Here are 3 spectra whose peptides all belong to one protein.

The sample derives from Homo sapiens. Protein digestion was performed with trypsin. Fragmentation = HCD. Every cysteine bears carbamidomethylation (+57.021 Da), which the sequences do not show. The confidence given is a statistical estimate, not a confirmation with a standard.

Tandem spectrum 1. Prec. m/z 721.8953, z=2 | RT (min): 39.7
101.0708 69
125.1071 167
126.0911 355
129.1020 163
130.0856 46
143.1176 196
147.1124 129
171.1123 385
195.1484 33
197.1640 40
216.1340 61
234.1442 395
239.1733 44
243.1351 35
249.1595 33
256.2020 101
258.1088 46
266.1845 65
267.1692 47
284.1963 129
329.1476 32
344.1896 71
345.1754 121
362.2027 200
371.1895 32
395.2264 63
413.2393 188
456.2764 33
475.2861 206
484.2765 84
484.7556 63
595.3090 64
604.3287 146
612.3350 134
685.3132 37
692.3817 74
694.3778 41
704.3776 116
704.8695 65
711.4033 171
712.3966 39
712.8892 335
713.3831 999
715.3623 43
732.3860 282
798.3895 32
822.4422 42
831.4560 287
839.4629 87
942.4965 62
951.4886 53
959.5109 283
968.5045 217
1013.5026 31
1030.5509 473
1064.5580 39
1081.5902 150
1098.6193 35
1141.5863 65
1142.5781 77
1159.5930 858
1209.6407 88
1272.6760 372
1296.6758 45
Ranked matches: {"(+42.01)-KLEAQVQELQSK": "99%"}
Assigned peaks: 101.0708: imm Q; 129.1020: y1-H2O; 130.0856: y1-NH3; 143.1176: a1; 147.1124: y1; 171.1123: b1; 216.1340: y2-H2O; 234.1442: y2; 243.1351: int(LE); 256.2020: a2; 258.1088: int(QE); 266.1845: b2-H2O; 267.1692: b2-NH3; 284.1963: b2; 329.1476: int(EAQ); 344.1896: y3-H2O; 345.1754: y3-NH3; 362.2027: y3; 371.1895: int(QEL); 395.2264: b3-H2O; 413.2393: b3; 475.2861: y4; 484.2765: b4; 484.7556: b8(2+); 595.3090: b5-NH3; 604.3287: y5; 612.3350: b5; 694.3778: b6-NH3; 711.4033: b6; 712.8892: precursor-H2O(2+); 713.3831: precursor-NH3(2+); 715.3623: y6-NH3; 732.3860: y6; 831.4560: y7; 839.4629: b7; 959.5109: y8; 968.5045: b8; 1030.5509: y9; 1064.5580: b9-NH3; 1081.5902: b9; 1141.5863: y10-H2O; 1159.5930: y10; 1209.6407: b10; 1272.6760: y11; 1296.6758: b11

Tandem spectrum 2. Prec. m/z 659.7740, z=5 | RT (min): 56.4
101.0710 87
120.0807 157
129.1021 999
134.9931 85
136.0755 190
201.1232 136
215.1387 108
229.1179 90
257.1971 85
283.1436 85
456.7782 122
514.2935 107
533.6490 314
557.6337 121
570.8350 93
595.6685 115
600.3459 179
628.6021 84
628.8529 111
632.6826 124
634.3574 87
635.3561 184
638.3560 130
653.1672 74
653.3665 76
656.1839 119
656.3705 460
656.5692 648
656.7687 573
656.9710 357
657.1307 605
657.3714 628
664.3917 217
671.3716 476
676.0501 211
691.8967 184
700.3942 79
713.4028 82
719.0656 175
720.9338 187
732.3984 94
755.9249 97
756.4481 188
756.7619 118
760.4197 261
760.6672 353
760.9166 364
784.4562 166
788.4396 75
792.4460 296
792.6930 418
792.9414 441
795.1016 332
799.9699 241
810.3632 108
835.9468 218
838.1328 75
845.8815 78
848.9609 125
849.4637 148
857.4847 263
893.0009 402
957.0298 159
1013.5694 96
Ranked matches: {"KKLEGDLKDLELQADSAIKGREEAIKQLR": "99%"}
Assigned peaks: 101.0710: imm Q; 129.1021: b2(2+); 201.1232: int(DL-CO); 229.1179: int(DL); 257.1971: b2; 456.7782: b8(2+); 514.2935: b9(2+); 533.6490: y14(3+); 570.8350: b10(2+); 595.6685: y16(3+); 600.3459: y10(2+); 635.3561: b11(2+); 638.3560: y17(3+); 653.3665: b6-H2O; 656.3705: precursor-NH3(5+); 656.5692: precursor-NH3(5+) iso1; 656.7687: precursor-NH3(5+) iso2; 656.9710: precursor-NH3(5+) iso3; 664.3917: y11(2+); 671.3716: b6; 676.0501: y18(3+); 691.8967: b12(2+); 719.0656: y19(3+); 720.9338: y12(2+); 755.9249: b13(2+); 756.4481: y13(2+); 756.7619: y20(3+); 784.4562: b7; 795.1016: y21(3+); 799.9699: y14(2+); 848.9609: b15(2+); 849.4637: b15(2+) iso1; 857.4847: y15(2+); 893.0009: y16(2+); 957.0298: y17(2+); 1013.5694: y18(2+)

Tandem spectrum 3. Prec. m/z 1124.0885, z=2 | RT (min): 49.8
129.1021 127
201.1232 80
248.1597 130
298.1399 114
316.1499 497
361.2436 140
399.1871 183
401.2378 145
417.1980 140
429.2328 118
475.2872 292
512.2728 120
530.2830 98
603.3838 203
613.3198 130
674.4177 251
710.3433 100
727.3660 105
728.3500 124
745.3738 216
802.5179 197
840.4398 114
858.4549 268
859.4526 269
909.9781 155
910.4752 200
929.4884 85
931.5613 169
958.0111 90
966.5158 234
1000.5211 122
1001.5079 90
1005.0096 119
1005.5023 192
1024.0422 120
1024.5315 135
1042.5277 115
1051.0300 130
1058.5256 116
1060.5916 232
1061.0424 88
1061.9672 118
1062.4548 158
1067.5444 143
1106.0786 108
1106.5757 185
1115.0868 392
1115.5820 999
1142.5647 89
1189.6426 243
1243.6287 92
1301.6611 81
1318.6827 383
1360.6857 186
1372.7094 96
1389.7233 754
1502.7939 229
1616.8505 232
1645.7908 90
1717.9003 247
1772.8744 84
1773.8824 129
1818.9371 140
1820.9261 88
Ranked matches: {"ISDLTTNLAEEEEKAKNLTK": "99%"}
Assigned peaks: 129.1021: y1-H2O; 201.1232: b2; 248.1597: y2; 298.1399: b3-H2O; 316.1499: b3; 361.2436: y3; 401.2378: a4; 417.1980: int(SDLT); 429.2328: b4; 475.2872: y4; 512.2728: b5-H2O; 530.2830: b5; 603.3838: y5; 613.3198: b6-H2O; 674.4177: y6; 727.3660: b7-H2O; 728.3500: b7-NH3; 745.3738: b7; 802.5179: y7; 840.4398: b8-H2O; 858.4549: b8; 859.4526: y15(2+); 909.9781: y16(2+); 910.4752: y16(2+) iso1; 929.4884: b9; 931.5613: y8; 958.0111: y17-NH3(2+); 966.5158: y17(2+); 1000.5211: b18(2+); 1024.0422: y18(2+); 1042.5277: b19-NH3(2+); 1051.0300: b19(2+); 1058.5256: b10; 1060.5916: y9; 1067.5444: y19(2+); 1115.0868: precursor-H2O(2+); 1115.5820: precursor-NH3(2+); 1189.6426: y10; 1301.6611: y11-NH3; 1318.6827: y11; 1372.7094: y12-NH3; 1389.7233: y12; 1502.7939: y13; 1616.8505: y14; 1717.9003: y15; 1772.8744: b16; 1773.8824: b16 iso1; 1818.9371: y16

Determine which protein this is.
Myosin-11 (MYH11, P35749).